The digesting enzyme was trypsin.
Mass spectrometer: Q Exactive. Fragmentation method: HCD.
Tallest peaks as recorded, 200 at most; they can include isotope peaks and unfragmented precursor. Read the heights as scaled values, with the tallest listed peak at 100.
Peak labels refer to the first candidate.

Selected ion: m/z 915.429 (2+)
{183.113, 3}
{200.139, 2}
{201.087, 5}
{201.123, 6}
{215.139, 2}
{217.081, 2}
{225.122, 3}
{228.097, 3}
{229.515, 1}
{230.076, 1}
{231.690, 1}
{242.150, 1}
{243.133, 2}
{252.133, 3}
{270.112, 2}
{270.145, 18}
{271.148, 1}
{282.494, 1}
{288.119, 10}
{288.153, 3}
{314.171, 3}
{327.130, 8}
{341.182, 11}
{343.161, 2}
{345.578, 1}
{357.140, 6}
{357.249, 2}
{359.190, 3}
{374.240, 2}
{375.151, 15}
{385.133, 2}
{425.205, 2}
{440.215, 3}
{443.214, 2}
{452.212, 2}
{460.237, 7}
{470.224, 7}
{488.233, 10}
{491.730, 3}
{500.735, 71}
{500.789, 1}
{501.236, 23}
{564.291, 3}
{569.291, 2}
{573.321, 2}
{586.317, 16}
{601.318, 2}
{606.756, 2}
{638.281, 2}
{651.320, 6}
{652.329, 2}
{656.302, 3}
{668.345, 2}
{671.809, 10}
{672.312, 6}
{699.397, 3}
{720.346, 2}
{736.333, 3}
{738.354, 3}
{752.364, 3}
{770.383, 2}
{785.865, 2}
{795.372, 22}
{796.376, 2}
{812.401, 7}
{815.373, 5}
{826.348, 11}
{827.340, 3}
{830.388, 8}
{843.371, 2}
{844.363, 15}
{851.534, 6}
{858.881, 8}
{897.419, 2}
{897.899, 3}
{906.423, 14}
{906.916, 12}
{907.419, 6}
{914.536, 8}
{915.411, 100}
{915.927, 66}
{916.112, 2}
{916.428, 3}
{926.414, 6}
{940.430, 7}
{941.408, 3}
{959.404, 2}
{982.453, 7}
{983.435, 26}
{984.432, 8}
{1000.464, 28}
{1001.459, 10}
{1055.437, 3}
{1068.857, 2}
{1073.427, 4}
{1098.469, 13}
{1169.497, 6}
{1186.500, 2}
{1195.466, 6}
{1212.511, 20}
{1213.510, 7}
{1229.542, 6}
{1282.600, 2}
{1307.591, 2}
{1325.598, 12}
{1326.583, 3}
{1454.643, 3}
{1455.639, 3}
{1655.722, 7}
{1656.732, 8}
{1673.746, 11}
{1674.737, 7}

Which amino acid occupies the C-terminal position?
Arginine, R.

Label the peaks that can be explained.
- y5, 668.345
- y7, 812.401
- y9, 1000.464
- y9²⁺, 500.735
- y11, 1229.542
- y12²⁺, 671.809
- y13²⁺, 736.333
- y15²⁺, 815.373
- y16²⁺, 858.881
- b2, 201.123
- b3, 288.153
- b4, 359.190
- b5, 488.233
- b6, 601.318
- b8, 830.388
- b16, 1655.722
- y4-NH3, 564.291
- y5-NH3, 651.320
- y6-NH3, 738.354
- y7-NH3, 795.372
- y8-NH3, 926.414
- y9-H2O, 982.453
- y9-NH3, 983.435
- y9-H2O²⁺, 491.730
- y10-NH3, 1098.469
- y11-NH3, 1212.511
- y11-NH3²⁺, 606.756
- y12-NH3, 1325.598
- y13-NH3, 1454.643
- b2-H2O, 183.113
- b3-H2O, 270.145
- b4-H2O, 341.182
- b5-H2O, 470.224
- a5, 460.237
- a6, 573.321
- precursor-H2O²⁺, 906.423
- int AE, 201.087
- int EL-CO, 215.139
- int EL-H2O, 225.122
- int ND, 230.076
- int EL, 243.133
- int SAE, 288.119
- int AEL, 314.171
- int LND, 343.161
- int SSAE, 375.151
- b3-H2O 13C, 271.148
- y9²⁺ 13C, 501.236
- y5-NH3 13C, 652.329
- y12²⁺ 13C, 672.312
- y7-NH3 13C, 796.376
- y9-NH3 13C, 984.432
- y11-NH3 13C, 1213.510
- y13-NH3 13C, 1455.639
- b16 13C, 1656.732

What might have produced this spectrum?
LSSAELNDGMGSSSYRR
Conf.: secure, 99%

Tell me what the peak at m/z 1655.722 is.
The peak at m/z 1655.722 belongs to b16, i.e. the first 16 residues (LSSAELNDGMGSSSYR), charge 1+.

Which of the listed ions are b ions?
b2, b3, b4, b5, b6, b8 and b16.